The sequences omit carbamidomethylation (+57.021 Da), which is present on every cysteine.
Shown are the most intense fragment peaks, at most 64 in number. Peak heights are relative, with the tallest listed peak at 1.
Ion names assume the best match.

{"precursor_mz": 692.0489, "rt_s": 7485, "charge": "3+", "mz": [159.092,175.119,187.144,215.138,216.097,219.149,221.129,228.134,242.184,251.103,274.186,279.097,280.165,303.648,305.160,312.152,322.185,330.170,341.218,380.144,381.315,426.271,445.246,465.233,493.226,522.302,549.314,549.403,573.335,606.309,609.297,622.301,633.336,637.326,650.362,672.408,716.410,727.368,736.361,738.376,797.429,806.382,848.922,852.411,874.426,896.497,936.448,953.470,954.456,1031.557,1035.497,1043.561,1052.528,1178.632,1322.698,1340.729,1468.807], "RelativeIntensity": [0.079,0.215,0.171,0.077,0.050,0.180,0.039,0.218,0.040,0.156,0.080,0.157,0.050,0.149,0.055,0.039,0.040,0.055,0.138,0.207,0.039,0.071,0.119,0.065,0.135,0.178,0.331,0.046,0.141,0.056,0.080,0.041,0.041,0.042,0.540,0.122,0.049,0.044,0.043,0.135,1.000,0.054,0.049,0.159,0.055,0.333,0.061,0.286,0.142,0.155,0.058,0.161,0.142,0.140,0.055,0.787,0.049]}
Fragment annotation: 175.119 (y1 +R); 322.185 (y2 +F); 549.314 (y4 +NI); 650.362 (y5 +T); 797.429 (y6 +F); 896.497 (y7 +V); 1043.561 (y8 +F); 1340.729 (y11 +PSL); 1468.807 (y12 +K); 215.138 (b2 +IT); 330.170 (b3 +D); 493.226 (b4 +Y); 606.309 (b5 +L); 1031.557 (b9); 1178.632 (b10 +F); 305.160 (y2-17); 633.336 (y5-17); 312.152 (b3-18); 716.410 (b6-18); 187.144 (a2); 465.233 (a4); 216.097 (internal TN); 228.134 (internal NI); 242.184 (internal LK); 251.103 (internal DY-28); 279.097 (internal DY); 380.144 (internal TDY); 426.271 (internal LKPS); 445.246 (internal PSLF)
Putative peptide: ITDYLKPSLFVFTNIFR, 99%
Molecular formula: C101H152N22O25
Theoretical neutral mass: 2073.1299 Da
Share of listed intensity explained: 67%
Cleavages seen: 12 of 16
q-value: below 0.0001
Protein: Lipid II isoglutaminyl synthase (glutamine-hydrolyzing) subunit MurT (murT, A0AAX1K405)
Species: Streptococcus mutans
Observed mass: 2073.125 Da
Stretches of unproven order: I1-T2, P7-L9, N14-I15

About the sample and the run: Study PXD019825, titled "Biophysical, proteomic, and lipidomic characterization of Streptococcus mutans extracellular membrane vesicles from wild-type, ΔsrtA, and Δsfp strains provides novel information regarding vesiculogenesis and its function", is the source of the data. Taxon: Streptococcus mutans serotype C. The sample: material: cytoplasmic membrane; medium: Terleckyj defined medium; genotype: srtA deletion. Digested with trypsin. These spectra were measured on Q Exactive HF.